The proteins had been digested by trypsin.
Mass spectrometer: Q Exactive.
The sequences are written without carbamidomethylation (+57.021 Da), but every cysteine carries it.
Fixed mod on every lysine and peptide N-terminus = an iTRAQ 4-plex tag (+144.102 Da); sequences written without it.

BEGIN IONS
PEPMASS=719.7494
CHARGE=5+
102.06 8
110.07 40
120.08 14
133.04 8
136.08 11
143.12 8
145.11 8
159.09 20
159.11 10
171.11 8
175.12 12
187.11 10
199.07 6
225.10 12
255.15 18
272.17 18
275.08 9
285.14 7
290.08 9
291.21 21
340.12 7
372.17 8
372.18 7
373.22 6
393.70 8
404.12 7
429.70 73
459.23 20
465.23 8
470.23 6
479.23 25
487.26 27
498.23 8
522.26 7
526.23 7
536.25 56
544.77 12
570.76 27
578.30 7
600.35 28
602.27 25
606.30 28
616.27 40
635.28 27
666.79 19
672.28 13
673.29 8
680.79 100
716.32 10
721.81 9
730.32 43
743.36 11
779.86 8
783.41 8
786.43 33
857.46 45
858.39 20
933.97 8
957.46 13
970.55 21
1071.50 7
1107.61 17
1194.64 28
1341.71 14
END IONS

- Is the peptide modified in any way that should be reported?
  No, nothing to report.

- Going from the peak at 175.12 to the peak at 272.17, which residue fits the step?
  The distance between the peaks is 97.05, which fits the residue mass of proline (P), 97.05.

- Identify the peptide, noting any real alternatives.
  ANEFHDVNCEVVAVSVDSHFSHLAWINTPR
How sure: 99%

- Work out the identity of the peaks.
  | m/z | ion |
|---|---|
| 102.06 | immonium E |
| 110.07 | immonium H |
| 120.08 | immonium F |
| 133.04 | immonium C(cam) |
| 143.12 | internal-VA-28 |
| 145.11 | whole tag |
| 159.09 | immonium W |
| 159.11 | internal-VS-28 |
| 171.11 | internal-VA |
| 175.12 | y1 |
| 187.11 | internal-VS |
| 225.10 | internal-SH |
| 255.15 | y2-17 |
| 272.17 | y2 |
| 275.08 | internal-NC |
| 285.14 | internal-FH |
| 290.08 | internal-CE |
| 340.12 | internal-DSH |
| 372.17 | internal-SHF |
| 372.18 | b5^2 |
| 373.22 | y3 |
| 404.12 | internal-NCE |
| 429.70 | b6^2 |
| 459.23 | b3 |
| 470.23 | y4-17 |
| 479.23 | b7^2 |
| 487.26 | y4 |
| 536.25 | b8^2 |
| 578.30 | a4 |
| 600.35 | y5 |
| 606.30 | b4 |
| 616.27 | b9^2 |
| 672.28 | b10-17^2 |
| 680.79 | b10^2 |
| 721.81 | b11-17^2 |
| 730.32 | b11^2 |
| 743.36 | b5 |
| 779.86 | b12^2 |
| 783.41 | y13^2 |
| 786.43 | y6 |
| 857.46 | y7 |
| 858.39 | b6 |
| 933.97 | y16^2 |
| 957.46 | b7 |
| 970.55 | y8 |
| 1071.50 | b8 |
| 1107.61 | y9 |
| 1194.64 | y10 |
| 1341.71 | y11 |